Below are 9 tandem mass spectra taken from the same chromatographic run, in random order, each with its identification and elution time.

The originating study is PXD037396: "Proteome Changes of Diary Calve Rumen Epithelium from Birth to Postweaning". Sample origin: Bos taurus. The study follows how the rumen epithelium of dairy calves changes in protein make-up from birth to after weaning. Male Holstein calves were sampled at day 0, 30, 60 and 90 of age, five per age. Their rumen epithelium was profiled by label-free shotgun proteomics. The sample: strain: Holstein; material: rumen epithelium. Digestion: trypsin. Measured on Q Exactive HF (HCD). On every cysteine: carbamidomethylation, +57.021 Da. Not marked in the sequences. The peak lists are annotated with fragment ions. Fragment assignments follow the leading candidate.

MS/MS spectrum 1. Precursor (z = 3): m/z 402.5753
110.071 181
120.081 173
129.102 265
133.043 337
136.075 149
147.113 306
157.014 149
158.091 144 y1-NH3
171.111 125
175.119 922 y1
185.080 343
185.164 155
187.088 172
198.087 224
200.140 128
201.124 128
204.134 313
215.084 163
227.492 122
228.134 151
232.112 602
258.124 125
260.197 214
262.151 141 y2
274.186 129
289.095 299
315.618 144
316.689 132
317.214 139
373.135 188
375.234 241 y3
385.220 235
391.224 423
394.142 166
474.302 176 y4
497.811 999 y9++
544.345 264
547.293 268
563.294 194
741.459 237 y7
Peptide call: NPPRPVAVLSR [99%]
Eluted at 19.2 min

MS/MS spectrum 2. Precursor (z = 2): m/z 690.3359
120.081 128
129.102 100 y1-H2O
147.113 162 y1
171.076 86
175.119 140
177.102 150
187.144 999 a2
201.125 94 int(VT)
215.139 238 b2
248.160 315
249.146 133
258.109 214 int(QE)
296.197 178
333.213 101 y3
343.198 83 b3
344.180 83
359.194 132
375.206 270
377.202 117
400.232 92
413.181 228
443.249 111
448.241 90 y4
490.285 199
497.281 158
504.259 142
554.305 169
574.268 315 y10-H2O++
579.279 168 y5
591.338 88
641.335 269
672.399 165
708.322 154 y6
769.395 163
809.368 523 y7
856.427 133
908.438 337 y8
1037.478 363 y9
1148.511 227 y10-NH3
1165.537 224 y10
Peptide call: TLQEVTEMDSVK [99%]
Eluted at 29.5 min

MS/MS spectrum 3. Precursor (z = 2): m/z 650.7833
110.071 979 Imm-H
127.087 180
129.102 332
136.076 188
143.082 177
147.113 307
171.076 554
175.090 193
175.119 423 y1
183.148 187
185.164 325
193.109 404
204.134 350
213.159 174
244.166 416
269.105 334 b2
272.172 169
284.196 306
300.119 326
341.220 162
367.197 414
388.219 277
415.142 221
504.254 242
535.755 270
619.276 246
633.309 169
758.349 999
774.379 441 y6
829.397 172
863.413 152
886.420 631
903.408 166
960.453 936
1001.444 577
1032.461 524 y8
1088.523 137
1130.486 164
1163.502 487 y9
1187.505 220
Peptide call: HMEEPLEMER [99%]
Another precursor seems to contribute: IVQPMIDQSNR/2 at m/z 650.84, with 213.159 = b2 | 341.220 = b3 | 504.254 = y4 | 619.276 = y5 | 960.453 = y8
Eluted at 21.6 min

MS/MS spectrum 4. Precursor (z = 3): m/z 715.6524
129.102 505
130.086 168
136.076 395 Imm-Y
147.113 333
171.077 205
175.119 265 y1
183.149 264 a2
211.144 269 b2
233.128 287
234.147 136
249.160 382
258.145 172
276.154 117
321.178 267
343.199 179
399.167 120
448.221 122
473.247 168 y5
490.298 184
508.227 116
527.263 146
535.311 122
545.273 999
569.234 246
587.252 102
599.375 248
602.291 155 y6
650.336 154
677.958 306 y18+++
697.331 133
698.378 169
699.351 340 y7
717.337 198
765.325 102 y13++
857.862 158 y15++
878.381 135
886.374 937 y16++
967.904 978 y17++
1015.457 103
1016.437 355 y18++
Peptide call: LPYGGQCRPCPCPEGPGSR [99%]
Eluted at 19.3 min

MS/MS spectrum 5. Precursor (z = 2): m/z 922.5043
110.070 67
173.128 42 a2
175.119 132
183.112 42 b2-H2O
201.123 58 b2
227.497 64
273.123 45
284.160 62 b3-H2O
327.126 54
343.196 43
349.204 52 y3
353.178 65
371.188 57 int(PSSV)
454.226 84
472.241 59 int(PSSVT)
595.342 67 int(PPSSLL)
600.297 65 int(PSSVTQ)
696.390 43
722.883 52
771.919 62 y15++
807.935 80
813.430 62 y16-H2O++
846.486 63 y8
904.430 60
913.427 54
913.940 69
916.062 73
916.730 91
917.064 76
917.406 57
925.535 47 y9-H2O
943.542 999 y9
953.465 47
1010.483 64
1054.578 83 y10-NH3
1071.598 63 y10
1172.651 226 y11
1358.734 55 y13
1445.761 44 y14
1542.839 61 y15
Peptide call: ISTPSSVTQPPSSLLTTK [99%]
Eluted at 37.5 min

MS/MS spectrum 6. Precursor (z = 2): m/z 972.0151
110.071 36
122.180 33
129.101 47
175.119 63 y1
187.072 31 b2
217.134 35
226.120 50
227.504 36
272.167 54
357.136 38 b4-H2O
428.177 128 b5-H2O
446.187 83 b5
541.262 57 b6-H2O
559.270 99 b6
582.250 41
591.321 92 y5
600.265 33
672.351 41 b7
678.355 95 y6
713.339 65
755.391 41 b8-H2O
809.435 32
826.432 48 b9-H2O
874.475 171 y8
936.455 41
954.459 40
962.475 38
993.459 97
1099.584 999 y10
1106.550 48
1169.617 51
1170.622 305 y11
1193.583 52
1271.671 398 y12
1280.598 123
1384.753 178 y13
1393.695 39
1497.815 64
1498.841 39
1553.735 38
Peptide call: DATSALLTAPQPVSPGVYR [99%]
Eluted at 44.4 min

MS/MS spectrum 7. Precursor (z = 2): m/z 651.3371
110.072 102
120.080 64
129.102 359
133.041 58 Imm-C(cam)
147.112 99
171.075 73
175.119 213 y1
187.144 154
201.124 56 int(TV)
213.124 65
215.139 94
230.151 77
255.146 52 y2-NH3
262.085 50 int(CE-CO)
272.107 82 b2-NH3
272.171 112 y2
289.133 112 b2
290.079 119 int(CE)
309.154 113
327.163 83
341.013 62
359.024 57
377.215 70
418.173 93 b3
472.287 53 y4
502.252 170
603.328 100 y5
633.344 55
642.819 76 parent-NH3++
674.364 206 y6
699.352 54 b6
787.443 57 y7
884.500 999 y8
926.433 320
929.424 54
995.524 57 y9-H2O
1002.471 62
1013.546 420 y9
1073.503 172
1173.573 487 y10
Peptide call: KCEPIAMTVPR [99%]
Eluted at 23.0 min

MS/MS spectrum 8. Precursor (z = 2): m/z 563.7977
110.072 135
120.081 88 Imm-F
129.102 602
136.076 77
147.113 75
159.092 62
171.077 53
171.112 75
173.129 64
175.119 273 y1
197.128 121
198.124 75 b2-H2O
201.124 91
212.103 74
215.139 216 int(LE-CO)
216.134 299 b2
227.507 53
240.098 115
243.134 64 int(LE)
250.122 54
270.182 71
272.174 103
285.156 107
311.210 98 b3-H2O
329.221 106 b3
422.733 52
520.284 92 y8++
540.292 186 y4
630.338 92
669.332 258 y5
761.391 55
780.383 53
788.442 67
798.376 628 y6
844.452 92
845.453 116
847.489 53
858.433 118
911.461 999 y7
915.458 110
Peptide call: SKLEEFFAR [99%]
Eluted at 33.9 min

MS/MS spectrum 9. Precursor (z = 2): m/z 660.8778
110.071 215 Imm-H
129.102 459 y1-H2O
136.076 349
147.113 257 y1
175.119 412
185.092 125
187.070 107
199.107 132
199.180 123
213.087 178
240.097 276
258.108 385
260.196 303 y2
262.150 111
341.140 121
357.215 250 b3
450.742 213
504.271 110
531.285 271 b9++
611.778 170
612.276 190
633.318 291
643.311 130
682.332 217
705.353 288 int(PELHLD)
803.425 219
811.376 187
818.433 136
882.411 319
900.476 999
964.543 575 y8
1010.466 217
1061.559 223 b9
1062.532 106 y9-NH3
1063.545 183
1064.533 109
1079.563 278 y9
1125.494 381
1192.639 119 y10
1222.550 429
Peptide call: KLDPELHLDIK [99%]
Eluted at 30.6 min